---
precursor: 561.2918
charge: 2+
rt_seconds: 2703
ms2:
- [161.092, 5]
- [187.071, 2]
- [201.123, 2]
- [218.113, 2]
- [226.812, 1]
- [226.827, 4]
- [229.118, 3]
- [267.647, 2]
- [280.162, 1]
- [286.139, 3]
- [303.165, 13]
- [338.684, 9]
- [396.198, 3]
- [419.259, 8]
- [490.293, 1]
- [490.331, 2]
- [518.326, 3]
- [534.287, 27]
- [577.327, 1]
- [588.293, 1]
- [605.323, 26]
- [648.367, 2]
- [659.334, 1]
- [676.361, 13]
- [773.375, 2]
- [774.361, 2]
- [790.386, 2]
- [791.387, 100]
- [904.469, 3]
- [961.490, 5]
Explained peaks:
161.09: y2
187.07: int. DA
201.12: int. DL-CO
218.11: y3
229.12: int. DL
286.14: int. DLG
419.26: b1
534.29: b2
577.33: a3
588.29: y7
605.32: b3
648.37: a4
659.33: b4-NH3
676.36: b4
773.38: b5-H2O
774.36: b5-NH3
791.39: b5
904.47: b6
961.49: b7
Top candidate: [+304.2071]-NDAADLGAA, probability 0.99
Modifications: a TMTpro tag on the N-terminus
Theoretical neutral mass: 1120.5685 Da
Precursor mass error: +0.5 ppm
Share of listed intensity explained: 84%
Bonds covered: 7 of 8
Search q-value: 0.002
Specificity: one end was not made by the enzyme

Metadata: The proteins had been digested by trypsin. MS used: Orbitrap Fusion Lumos.